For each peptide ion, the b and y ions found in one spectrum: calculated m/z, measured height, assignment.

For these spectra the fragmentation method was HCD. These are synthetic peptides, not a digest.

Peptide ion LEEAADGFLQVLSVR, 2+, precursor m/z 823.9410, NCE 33
175.119: 43 (y1);
243.134: 89 (b2);
361.219: 40 (y3);
372.177: 35 (b3);
443.214: 22 (b4);
474.303: 38 (y4);
514.251: 8 (b5);
573.372: 30 (y5);
686.299: 6 (b7);
701.430: 47 (y6);
814.515: 63 (y7);
961.583: 23 (y8);
1018.604: 100 (y9);
1133.631: 92 (y10);
1204.668: 67 (y11);
1275.706: 36 (y12);
1404.748: 28 (y13)

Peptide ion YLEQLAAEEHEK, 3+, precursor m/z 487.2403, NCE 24
147.113: 3 (y1);
207.111: 1 (y3 2+);
271.632: 1 (y4 2+);
276.155: 4 (y2);
277.155: 35 (b2);
336.153: 3 (y5 2+);
371.672: 12 (y6 2+);
406.197: 6 (b3);
407.190: 14 (y7 2+);
413.214: 6 (y3);
463.733: 11 (y8 2+);
527.762: 14 (y9 2+);
534.256: 16 (b4);
542.257: 11 (y4);
592.283: 100 (y10 2+);
592.783: 54 (b10 2+);
647.340: 15 (b5);
648.825: 53 (y11 2+);
657.304: 1 (b11 2+);
671.299: 19 (y5);
718.377: 4 (b6);
742.337: 46 (y6);
789.414: 1 (b7);
813.374: 30 (y7);
918.457: 1 (b8);
926.458: 16 (y8);
1047.499: 1 (b9);
1054.516: 2 (y9);
1183.559: 1 (y10);
1184.558: 1 (b10)

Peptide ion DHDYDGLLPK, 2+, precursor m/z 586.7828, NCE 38
147.113: 39 (y1);
244.166: 100 (y2);
253.093: 53 (b2);
357.250: 6 (y3);
368.120: 23 (b3);
527.355: 3 (y5);
531.183: 6 (b4);
646.210: 7 (b5);
703.232: 18 (b6);
920.472: 6 (y8);
929.400: 3 (b8)

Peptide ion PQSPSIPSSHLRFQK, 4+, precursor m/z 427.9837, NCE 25
147.113: 1 (y1);
226.119: 7 (b2);
313.151: 8 (b3);
367.205: 44 (y9 3+);
404.900: 1 (y10 3+);
410.203: 1 (b4);
414.746: 1 (y6 2+);
422.240: 1 (y3);
458.262: 4 (y7 2+);
497.235: 34 (b5);
501.778: 12 (y8 2+);
550.304: 100 (y9 2+);
578.341: 1 (y4);
606.846: 1 (y10 2+);
610.320: 4 (b6);
691.425: 2 (y5);
828.484: 1 (y6);
915.516: 1 (y7);
1002.548: 1 (y8)

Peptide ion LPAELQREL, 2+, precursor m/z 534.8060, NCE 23
132.102: 1 (y1);
211.144: 8 (b2);
261.145: 1 (y2);
282.181: 3 (b3);
329.698: 1 (y5 2+);
404.737: 1 (b7 2+);
411.224: 6 (b4);
417.246: 3 (y3);
429.738: 2 (y7 2+);
469.259: 10 (b8 2+);
478.264: 100 (y8 2+);
524.308: 3 (b5);
545.304: 7 (y4);
652.366: 1 (b6);
658.388: 9 (y5);
787.431: 7 (y6);
808.468: 1 (b7);
858.468: 19 (y7);
937.510: 1 (b8);
955.521: 8 (y8)

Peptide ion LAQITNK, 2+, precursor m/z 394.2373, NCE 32
147.113: 100 (y1);
185.128: 30 (b2);
261.156: 34 (y2);
313.187: 12 (b3);
362.203: 57 (y3);
475.287: 25 (y4);
603.346: 25 (y5);
674.383: 37 (y6)

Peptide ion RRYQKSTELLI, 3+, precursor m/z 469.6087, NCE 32
132.102: 17 (y1);
245.186: 9 (y2);
302.669: 1 (b4 2+);
313.210: 1 (b2);
366.717: 1 (b5 2+);
410.233: 1 (b6 2+);
460.757: 3 (b7 2+);
525.278: 71 (b8 2+);
581.820: 100 (b9 2+);
604.331: 2 (b4);
638.362: 43 (b10 2+);
1162.633: 1 (b9)

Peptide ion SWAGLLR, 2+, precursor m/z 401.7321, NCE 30
175.119: 13 (y1);
274.119: 20 (b2);
288.203: 2 (y2);
345.156: 1 (b3);
401.287: 26 (y3);
458.309: 26 (y4);
529.346: 100 (y5);
715.425: 2 (y6)

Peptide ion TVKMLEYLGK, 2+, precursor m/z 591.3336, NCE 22
147.113: 6 (y1);
201.123: 18 (b2);
204.134: 13 (y2);
317.218: 3 (y3);
329.218: 4 (b3);
460.259: 7 (b4);
480.282: 8 (y4);
491.276: 100 (y8 2+);
540.810: 6 (y9 2+);
573.343: 5 (b5);
609.324: 7 (y5);
702.385: 8 (b6);
722.408: 13 (y6);
853.449: 29 (y7);
865.449: 3 (b7);
978.533: 8 (b8);
981.544: 35 (y8);
1035.554: 3 (b9)

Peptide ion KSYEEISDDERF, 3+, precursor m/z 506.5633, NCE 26
166.086: 5 (y1);
216.134: 1 (b2);
283.632: 2 (y4 2+);
319.145: 3 (b5 2+);
322.187: 5 (y2);
341.146: 5 (y5 2+);
379.198: 2 (b3);
384.662: 25 (y6 2+);
419.203: 13 (b7 2+);
441.204: 4 (y7 2+);
451.230: 19 (y3);
508.240: 10 (b4);
566.257: 35 (y4);
637.283: 100 (b5);
676.802: 2 (b11 2+);
681.284: 45 (y5);
750.367: 36 (b6);
768.316: 89 (y6);
837.399: 3 (b7);
881.400: 3 (y7);
952.426: 1 (b8)